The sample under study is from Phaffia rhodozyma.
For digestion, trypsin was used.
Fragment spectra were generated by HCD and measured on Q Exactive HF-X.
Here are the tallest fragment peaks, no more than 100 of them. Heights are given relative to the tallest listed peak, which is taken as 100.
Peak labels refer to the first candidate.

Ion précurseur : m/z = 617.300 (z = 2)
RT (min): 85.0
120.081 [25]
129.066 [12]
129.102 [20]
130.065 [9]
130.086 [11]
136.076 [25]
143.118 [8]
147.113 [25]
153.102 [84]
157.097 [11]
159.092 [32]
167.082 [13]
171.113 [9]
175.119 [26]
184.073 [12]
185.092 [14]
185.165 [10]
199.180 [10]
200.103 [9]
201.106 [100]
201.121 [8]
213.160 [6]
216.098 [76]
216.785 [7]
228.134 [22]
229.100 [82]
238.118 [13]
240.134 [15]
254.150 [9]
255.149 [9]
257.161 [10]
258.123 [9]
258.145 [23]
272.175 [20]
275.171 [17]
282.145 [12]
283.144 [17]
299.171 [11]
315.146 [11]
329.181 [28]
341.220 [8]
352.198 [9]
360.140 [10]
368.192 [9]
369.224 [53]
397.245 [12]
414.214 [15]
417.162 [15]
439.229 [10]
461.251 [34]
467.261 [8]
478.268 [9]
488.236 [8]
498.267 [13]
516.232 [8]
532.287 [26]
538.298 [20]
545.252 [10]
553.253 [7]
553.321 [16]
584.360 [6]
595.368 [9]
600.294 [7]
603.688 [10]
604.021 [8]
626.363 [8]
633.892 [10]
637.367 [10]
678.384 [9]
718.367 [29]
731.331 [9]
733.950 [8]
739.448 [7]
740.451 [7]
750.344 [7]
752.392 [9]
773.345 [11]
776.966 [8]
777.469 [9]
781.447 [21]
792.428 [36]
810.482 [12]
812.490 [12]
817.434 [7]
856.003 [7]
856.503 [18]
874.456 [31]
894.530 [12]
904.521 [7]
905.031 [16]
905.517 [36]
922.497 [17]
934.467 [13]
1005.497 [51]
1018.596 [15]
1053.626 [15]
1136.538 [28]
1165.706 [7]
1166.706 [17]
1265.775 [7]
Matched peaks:
147.113,y1 +K
275.171,y2 +Q
461.251,y3 +W
532.287,y4 +A
718.367,y5 +W
817.434,y6 +V
874.456,y7 +G
1005.497,y8 +M
1136.538,y9 +M
229.100,b2 +PM
360.140,b3 +M
417.162,b4 +G
516.232,b5 +V
773.345,b7 +WA
129.102,y1-H2O
130.086,y1-NH3
257.161,y2-H2O
258.145,y2-NH3
201.106,a2
488.236,a5
414.214,int GVWA
159.092,Imm-W
Proposed sequence: PMMGVWAWQK (0.99)
Modified residues: none; Monoisotopic mass: 1232.5835 Da; Matched intensity: 34%; Bonds covered: 9 of 9; Species: Phaffia rhodozyma; Observed mass: 1232.585 Da; Stretches of unproven order: none